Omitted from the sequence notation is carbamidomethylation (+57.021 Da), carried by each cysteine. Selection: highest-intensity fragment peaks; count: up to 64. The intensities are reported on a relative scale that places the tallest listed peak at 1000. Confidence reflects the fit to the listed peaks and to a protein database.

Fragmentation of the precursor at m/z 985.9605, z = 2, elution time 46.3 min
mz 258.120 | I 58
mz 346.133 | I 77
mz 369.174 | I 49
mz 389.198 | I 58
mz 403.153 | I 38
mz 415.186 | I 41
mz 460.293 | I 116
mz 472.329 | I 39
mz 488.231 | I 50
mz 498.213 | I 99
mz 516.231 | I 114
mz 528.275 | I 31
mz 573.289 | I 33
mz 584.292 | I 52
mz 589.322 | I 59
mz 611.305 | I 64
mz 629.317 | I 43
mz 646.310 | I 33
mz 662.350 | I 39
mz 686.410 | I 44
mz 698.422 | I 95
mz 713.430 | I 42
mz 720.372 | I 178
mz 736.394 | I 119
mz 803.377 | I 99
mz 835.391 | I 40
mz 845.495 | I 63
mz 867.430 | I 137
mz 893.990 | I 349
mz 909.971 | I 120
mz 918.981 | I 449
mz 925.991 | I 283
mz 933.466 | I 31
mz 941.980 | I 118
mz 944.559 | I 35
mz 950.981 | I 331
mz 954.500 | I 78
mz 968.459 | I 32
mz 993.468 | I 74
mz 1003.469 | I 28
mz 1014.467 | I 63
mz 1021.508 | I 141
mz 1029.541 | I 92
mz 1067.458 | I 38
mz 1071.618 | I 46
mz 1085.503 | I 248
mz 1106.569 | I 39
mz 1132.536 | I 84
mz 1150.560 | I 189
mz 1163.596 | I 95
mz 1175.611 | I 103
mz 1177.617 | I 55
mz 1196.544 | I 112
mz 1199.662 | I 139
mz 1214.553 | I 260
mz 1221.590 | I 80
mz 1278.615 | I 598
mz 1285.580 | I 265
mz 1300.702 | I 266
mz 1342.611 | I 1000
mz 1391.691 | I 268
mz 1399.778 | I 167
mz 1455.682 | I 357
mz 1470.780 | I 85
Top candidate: GLTDELGAEAM(ox)MFEALEK
Estimated confidence: fairly high
Lower-ranked matches: none in contention
Precursor mass error: +2.6 ppm
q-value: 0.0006
Precursor neutral mass: 1969.906 Da
Matched peaks:
* 1342.611 = y12
* 1278.615 = y12-CH4SO
* 1455.682 = y13
* 1391.691 = y13-CH4SO
* 1285.580 = y11
* 1214.553 = y10
* 1085.503 = y9
* 1021.508 = y9-CH4SO
* 867.430 = y7
* 736.394 = y6
* 516.231 = b5
* 1196.544 = y10-H2O
* 1221.590 = y11-CH4SO
* 611.305 = b6-H2O
* 1014.467 = y8
* 589.322 = y5
* 369.174 = b4-H2O
* 629.317 = b6
* 415.186 = int(DELG)

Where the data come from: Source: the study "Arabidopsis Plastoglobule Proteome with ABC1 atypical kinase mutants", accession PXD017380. The sample derives from Arabidopsis thaliana. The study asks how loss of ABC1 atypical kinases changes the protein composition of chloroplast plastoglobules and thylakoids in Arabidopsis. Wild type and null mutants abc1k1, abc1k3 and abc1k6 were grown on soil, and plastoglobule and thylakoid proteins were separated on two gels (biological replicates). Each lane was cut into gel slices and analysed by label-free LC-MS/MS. Sample conditions: strain: Col-0; time: 2.5 weeks growth; medium: soil, 16 hour photoperiod. Digest: trypsin. These spectra were measured on Q Exactive.